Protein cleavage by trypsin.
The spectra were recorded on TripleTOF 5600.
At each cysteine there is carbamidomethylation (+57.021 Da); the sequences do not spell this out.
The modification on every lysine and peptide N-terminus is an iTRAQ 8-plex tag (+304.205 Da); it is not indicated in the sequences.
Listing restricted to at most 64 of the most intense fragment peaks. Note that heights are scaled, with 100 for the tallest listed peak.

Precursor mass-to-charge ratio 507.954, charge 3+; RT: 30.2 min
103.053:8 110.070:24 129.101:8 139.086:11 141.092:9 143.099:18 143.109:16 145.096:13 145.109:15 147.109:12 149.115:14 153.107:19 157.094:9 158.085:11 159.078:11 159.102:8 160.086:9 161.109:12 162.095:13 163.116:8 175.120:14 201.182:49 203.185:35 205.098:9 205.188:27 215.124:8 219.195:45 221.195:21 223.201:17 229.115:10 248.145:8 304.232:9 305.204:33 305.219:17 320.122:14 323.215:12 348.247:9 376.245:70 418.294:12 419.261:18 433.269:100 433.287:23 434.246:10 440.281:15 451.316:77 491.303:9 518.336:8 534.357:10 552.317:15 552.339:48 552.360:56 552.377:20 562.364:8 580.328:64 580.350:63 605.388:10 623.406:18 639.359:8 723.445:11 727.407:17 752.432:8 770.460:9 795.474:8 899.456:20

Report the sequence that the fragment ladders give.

Precursor m/z 507.954, charge 3+, neutral mass 1520.840 Da.

y series | from C-terminus | start H2O + H+ (19.018):
y1 451.316: +432.298 = K(+304.21)
y2 552.360: +101.044 = T
y3 623.406: +71.046 = A
Delta mass, final y ion to intact peptide (MH+): 898.44 = a gap, not read here

The b series is read from the N-terminus and starts from a proton (1.007):
b1 376.245: +375.238 = A with the terminal +304.21
b2 433.269: +57.024 = G
b3 580.350: +147.081 = F
b4 727.407: +147.057 = F
b6 899.456: +172.049 = a gap that may be D + G (this step gives no order)
Between the last b ion and the whole peptide (MH+ - H2O): 604.38 = a gap, not read here

That gives AGFF<gap 172.049>ATK; these steps do not settle the rest.

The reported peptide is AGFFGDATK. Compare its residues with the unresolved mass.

The gap of 172.049 is GD, calculated 172.048.
Peptide mass: 1520.845 Da (calculated).

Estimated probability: 99%
Peaks accounted for: 320.122: int FGD; 376.245: b(1); 433.269: b(2); 451.316: y(1); 534.357: y(2)-H2O; 552.339: a(3); 552.360: y(2); 580.350: b(3); 605.388: y(3)-H2O; 623.406: y(3); 727.407: b(4); 899.456: b(6)